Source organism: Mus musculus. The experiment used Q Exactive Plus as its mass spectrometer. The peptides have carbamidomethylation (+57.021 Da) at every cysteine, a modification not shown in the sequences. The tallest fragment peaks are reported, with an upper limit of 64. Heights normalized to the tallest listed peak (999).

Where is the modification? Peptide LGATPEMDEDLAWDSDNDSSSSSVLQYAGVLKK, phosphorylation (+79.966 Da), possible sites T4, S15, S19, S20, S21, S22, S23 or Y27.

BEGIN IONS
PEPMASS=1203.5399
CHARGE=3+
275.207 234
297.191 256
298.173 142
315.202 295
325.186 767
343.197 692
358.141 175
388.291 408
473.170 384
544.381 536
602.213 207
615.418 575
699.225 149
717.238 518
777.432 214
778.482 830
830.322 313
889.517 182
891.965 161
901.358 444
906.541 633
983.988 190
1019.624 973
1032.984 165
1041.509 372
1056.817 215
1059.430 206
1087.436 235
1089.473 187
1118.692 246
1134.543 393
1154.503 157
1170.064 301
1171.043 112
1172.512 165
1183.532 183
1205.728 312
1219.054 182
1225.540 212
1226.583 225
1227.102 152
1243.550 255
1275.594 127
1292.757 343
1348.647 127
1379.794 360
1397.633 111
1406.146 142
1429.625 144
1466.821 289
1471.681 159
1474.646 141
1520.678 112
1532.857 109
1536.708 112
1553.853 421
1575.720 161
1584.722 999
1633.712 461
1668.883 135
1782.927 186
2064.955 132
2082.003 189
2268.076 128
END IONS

Looking at y15++ at 777.432, y15 at 1553.853 and y17 at 1782.927, the match is with S15, not with S19. y15++ at 777.432, y14 at 1466.821 and y15 at 1553.853 will fit S15 but will not fit S20. Judged by y13 at 1379.794, y14 at 1466.821 and y15 at 1553.853, the fit is to S15 and not to S21. The location is S15: LGATPEMDEDLAWDS(+79.97)DNDSSSSSVLQYAGVLKK.

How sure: very high
Identified fragments: 275.207 is y2; 315.202 is a4; 325.186 is b4-H2O; 343.197 is b4; 358.141 is int. PEM; 388.291 is y3; 473.170 is int. PEMD; 544.381 is y5; 602.213 is int. PEMDE; 615.418 is y6; 717.238 is int. PEMDED; 777.432 is y15++; 778.482 is y7; 889.517 is y8-NH3; 891.965 is y17++; 906.541 is y8; 983.988 is y19-H3PO4++; 1019.624 is y9; 1032.984 is y19++; 1041.509 is y20-H3PO4++; 1059.430 is b10; 1118.692 is y10; 1134.543 is y21-H3PO4++; 1154.503 is b11-H2O; 1170.064 is y22-H3PO4++; 1172.512 is b11; 1183.532 is y21++; 1205.728 is y11; 1219.054 is y22++; 1225.540 is b12-H2O; 1243.550 is b12; 1275.594 is y23++; 1292.757 is y12; 1348.647 is y25-H3PO4++; 1379.794 is y13; 1397.633 is y25++; 1406.146 is y26-H3PO4++; 1429.625 is b13; 1466.821 is y14; 1471.681 is y27-H3PO4++; 1553.853 is y15; 1584.722 is y29-H3PO4++; 1633.712 is y29++; 1668.883 is y16; 1782.927 is y17; 2064.955 is y19; 2082.003 is y20-H3PO4; 2268.076 is y21-H3PO4